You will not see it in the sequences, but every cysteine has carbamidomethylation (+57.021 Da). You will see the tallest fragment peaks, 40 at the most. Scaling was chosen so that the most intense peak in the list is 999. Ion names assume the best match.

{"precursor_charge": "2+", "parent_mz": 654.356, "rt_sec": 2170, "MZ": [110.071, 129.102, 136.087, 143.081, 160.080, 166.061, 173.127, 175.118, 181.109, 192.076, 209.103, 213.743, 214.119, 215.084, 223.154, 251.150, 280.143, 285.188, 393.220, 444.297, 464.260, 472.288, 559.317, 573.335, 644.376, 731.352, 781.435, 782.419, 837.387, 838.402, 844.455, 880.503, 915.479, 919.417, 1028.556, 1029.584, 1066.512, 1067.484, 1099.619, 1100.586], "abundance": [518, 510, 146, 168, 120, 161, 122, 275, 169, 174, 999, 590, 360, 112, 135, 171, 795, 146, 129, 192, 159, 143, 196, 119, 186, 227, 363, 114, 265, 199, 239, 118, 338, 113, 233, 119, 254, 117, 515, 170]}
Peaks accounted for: 175.118 = y1 +R, 444.297 = y4 +LVG, 559.317 = y5 +D, 844.455 = y8 +IGD, 915.479 = y9 +A, 1028.556 = y10 +L, 1099.619 = y11 +A, 209.103 = b2 +AH, 280.143 = b3 +A, 393.220 = b4 +L, 464.260 = b5 +A, 181.109 = a2, 110.071 = imm. H
Interpretation: AHALAIGDDLVGR
Est. probability: 0.99
Other possibilities: none close
Modifications: none
Bond coverage: 7 of 12
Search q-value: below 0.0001

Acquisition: Organism(s): Mycobacterium tuberculosis. Proteogenomic and multi-omics characterisation of Mycobacterium tuberculosis strain RUS_B0, a representative of the Beijing B0/W148 cluster, compared with reference strain H37Rv. Label-free proteomics of cultured cells was combined with genome and RNA-seq data to find expression differences, correct gene start sites and identify new genes; the H37Rv proteome came from a separate dataset. Recorded for this sample: material: cells; medium: Middlebrook 7H9 with OADC; extract: whole-cell lysate, in-gel trypsin digest. Enzyme: trypsin. Spectra from Q Exactive.